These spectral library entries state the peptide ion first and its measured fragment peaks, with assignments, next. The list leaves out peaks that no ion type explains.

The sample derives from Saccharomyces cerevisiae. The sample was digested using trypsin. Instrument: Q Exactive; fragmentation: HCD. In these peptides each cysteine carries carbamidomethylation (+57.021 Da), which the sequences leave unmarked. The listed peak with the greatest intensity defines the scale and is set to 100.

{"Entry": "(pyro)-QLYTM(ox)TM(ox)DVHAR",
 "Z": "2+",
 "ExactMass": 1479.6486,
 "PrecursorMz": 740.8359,
 "data": [[110.071,9,"H immonium"],[136.076,100,"Y immonium"],[175.120,18,"y1"],[246.156,50,"y2"],[249.090,16,"internal-TM(ox)"],[383.215,58,"y3"],[388.187,20,"b3"],[471.223,38,"b4-H2O"],[482.281,18,"y4"],[489.233,28,"b4"],[515.243,33,"y9-CH4SO 2+"],[538.235,18,"y9-H2O 2+"],[547.243,46,"y9 2+"],[597.306,22,"y5"],[618.251,29,"b10 2+"],[619.773,12,"y10-H2O 2+"],[628.771,23,"y10 2+"],[708.830,39,"precursor-CH4SO 2+"],[731.825,26,"precursor-H2O 2+"],[744.345,19,"y6"],[781.393,42,"y7-CH4SO"],[845.393,50,"y7"],[928.425,34,"y8-CH4SO"],[992.423,15,"y8"],[1093.476,16,"y9"]]}
Reliability: 99%

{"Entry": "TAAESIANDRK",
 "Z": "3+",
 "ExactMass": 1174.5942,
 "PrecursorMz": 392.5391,
 "data": [[84.045,23,"E-H2O immonium"],[84.082,67,"K-NH3 immonium"],[86.097,88,"L/I immonium"],[87.056,8,"N immonium"],[102.056,18,"E immonium"],[129.103,70,"y1-H2O"],[130.087,32,"y1-NH3"],[145.097,100,"a2"],[147.113,96,"y1"],[155.082,9,"b2-H2O"],[173.092,57,"b2"],[244.128,12,"b3"],[270.108,10,"internal-AES-H2O"],[288.119,13,"internal-AES"],[303.213,13,"y2"],[402.223,21,"y7 2+"],[457.739,11,"y8-H2O 2+"],[466.743,11,"y8 2+"],[502.263,40,"y9 2+"],[532.286,20,"y4"],[537.783,17,"y10 2+"],[603.322,54,"y5"],[716.408,11,"y6"],[803.438,30,"y7"]]}
Reliability: 99%

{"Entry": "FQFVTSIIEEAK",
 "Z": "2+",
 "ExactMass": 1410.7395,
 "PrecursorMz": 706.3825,
 "data": [[101.071,4,"Q immonium"],[120.081,100,"F immonium"],[129.103,13,"y1-H2O"],[130.086,6,"y1-NH3"],[147.113,8,"y1"],[201.123,5,"y2-NH3"],[218.151,5,"y2"],[219.150,5,"internal-FV-CO"],[247.143,3,"internal-FV"],[248.140,5,"a2"],[259.109,19,"b2-NH3"],[276.134,77,"b2"],[329.186,5,"y3-H2O"],[343.197,6,"y6-NH3 2+"],[347.193,4,"y3"],[406.177,3,"b3-NH3"],[423.205,17,"b3"],[476.232,4,"y4"],[589.318,11,"y5"],[623.836,6,"y11-H2O 2+"],[702.399,6,"y6"],[772.415,4,"y7-NH3"],[789.431,11,"y7"],[890.485,36,"y8"],[989.550,25,"y9"],[1136.621,64,"y10"],[1247.648,4,"b11-H2O"]]}
Reliability: 90%

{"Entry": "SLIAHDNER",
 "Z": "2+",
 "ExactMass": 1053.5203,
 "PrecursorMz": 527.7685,
 "data": [[84.045,7,"E-H2O immonium"],[86.097,100,"L/I immonium"],[110.072,34,"H immonium"],[173.129,36,"a2"],[175.119,33,"y1"],[201.124,36,"b2"],[314.208,16,"b3"],[335.648,27,"y5 2+"],[371.168,27,"y6 2+"],[427.709,19,"y7 2+"],[533.225,14,"y4"],[670.291,36,"y5"],[741.334,55,"y6"],[854.404,15,"y7"]]}
Reliability: 99%